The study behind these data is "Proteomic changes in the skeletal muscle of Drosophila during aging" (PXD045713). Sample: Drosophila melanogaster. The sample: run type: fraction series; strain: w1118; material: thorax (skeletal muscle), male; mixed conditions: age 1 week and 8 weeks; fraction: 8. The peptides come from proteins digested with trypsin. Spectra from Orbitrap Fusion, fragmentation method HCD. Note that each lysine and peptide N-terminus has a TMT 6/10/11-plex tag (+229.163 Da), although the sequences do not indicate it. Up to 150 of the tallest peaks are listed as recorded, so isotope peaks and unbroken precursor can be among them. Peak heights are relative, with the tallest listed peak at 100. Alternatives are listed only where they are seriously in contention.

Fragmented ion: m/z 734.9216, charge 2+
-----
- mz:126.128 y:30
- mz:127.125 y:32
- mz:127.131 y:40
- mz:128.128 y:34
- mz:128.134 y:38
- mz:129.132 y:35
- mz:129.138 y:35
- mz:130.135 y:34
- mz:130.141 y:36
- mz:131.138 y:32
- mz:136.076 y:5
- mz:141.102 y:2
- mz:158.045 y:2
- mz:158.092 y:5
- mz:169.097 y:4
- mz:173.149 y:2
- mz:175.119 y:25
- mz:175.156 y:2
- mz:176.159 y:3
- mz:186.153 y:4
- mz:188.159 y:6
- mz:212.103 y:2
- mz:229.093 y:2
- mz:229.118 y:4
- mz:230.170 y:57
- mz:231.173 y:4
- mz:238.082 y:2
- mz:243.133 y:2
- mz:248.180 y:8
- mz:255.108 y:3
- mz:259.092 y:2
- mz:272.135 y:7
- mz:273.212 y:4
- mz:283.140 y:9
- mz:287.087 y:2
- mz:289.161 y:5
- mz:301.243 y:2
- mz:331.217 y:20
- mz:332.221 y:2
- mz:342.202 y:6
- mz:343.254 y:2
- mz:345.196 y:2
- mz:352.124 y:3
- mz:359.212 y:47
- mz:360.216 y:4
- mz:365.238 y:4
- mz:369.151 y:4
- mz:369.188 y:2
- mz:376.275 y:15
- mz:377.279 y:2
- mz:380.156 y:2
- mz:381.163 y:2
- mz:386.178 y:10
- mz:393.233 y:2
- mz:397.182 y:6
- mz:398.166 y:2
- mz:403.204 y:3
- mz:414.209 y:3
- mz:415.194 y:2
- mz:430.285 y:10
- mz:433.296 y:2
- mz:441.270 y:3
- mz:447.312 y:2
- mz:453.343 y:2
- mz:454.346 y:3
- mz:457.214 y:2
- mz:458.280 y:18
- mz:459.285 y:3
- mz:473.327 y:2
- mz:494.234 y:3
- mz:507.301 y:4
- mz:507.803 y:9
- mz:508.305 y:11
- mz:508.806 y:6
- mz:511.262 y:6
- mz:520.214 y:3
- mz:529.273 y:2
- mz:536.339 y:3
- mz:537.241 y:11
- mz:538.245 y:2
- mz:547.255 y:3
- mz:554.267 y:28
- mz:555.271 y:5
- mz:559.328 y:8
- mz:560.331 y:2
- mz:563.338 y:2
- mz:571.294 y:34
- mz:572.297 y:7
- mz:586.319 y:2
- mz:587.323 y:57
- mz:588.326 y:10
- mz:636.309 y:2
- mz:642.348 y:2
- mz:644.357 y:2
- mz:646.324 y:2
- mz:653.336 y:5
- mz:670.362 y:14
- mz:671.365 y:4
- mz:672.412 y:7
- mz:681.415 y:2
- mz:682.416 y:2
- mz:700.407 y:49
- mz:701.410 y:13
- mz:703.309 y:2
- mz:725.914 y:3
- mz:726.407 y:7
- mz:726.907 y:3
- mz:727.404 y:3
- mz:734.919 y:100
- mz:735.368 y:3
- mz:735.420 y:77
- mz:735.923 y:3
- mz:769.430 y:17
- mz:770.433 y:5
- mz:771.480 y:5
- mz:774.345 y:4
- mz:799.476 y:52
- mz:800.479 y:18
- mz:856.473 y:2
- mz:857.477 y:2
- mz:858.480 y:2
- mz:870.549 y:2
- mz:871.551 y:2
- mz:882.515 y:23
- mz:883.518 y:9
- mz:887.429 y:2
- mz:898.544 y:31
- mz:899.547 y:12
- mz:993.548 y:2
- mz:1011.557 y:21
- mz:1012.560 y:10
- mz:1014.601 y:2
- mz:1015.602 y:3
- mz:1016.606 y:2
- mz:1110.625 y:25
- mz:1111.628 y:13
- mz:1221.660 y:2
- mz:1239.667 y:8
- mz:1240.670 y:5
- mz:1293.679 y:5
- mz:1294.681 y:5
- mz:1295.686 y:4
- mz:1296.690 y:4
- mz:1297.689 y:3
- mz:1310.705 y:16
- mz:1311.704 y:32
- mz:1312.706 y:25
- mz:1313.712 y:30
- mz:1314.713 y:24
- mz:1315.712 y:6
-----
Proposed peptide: EVEIVVPANNR, probability 99%
Chemical formula: C61[13C]4H110N17[15N]O20
Precursor error: +2.6 ppm
Intensity explained: 77%
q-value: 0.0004
Protein: LD24355p (Dmel\CG3163, Q9W1C8)
Residues: 197-207
Species: Drosophila melanogaster
Measured neutral mass: 1467.829 Da
Residues the ladder does not order: P7-A8
Peaks accounted for: 175.119 = y1+, 289.161 = y2+, 403.204 = y3+, 571.294 = y5+, 670.362 = y6+, 769.430 = y7+, 882.515 = y8+, 1011.557 = y9+, 1110.625 = y10+, 359.212 = b1+, 458.280 = b2+, 587.323 = b3+, 700.407 = b4+, 799.476 = b5+, 898.544 = b6+, 158.092 = y1-NH3+, 272.135 = y2-NH3+, 386.178 = y3-NH3+, 457.214 = y4-NH3+, 554.267 = y5-NH3+, 653.336 = y6-NH3+, 993.548 = y9-H2O+, 331.217 = a1+, 430.285 = a2+, 559.328 = a3+, 672.412 = a4+, 771.480 = a5+, 870.549 = a6+, 725.914 = precursor-H2O++, 726.407 = precursor-NH3++, 734.919 = precursor++, 141.102 = int. PA-CO, 169.097 = int. PA, 229.093 = int. NN, 229.118 = int. VE, 243.133 = int. EI, 283.140 = int. PAN, 342.202 = int. VEI, 397.182 = int. PANN, 441.270 = int. VEIV, 230.170 = whole tag, 126.128 = reporter, 127.125 = reporter, 127.131 = reporter, 128.128 = reporter, 128.134 = reporter, 129.132 = reporter, 129.138 = reporter, 130.135 = reporter, 130.141 = reporter, 131.138 = reporter, 231.173 = whole tag 13C, 332.221 = a1+ 13C, 360.216 = b1+ 13C, 459.285 = b2+ 13C, 555.271 = y5-NH3+ 13C, 560.331 = a3+ 13C, 572.297 = y5+ 13C, 588.326 = b3+ 13C, 671.365 = y6+ 13C, 701.410 = b4+ 13C, 726.907 = precursor-NH3++ 13C, 727.404 = precursor-NH3++ 13C2, 735.420 = precursor++ 13C, 735.923 = precursor++ 13C2, 770.433 = y7+ 13C, 800.479 = b5+ 13C, 871.551 = a6+ 13C, 883.518 = y8+ 13C, 899.547 = b6+ 13C, 1012.560 = y9+ 13C, 1111.628 = y10+ 13C